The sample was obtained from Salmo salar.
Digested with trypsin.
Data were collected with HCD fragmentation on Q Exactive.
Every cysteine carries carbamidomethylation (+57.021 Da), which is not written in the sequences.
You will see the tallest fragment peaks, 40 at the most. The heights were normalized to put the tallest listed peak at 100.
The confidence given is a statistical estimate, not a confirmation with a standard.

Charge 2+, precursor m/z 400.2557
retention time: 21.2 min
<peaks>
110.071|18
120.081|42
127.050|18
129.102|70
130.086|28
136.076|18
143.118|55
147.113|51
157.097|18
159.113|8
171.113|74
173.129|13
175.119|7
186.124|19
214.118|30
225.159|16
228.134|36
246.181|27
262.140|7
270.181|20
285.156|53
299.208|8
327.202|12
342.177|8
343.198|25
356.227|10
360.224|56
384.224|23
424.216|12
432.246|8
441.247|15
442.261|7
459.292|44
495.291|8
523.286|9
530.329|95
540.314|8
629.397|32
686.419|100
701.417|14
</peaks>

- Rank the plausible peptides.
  {"LGVAVNVK": "99%"}

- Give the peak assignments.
  129.10: y1-H2O
130.09: y1-NH3
143.12: a2
147.11: y1
157.10: internal GV
171.11: b2
186.12: internal VN-CO
214.12: internal VN
228.13: internal GVA
246.18: y2
270.18: b3
285.16: internal AVN
327.20: internal GVAV
343.20: y3-NH3
360.22: y3
384.22: internal VAVN
459.29: y4
530.33: y5
629.40: y6
686.42: y7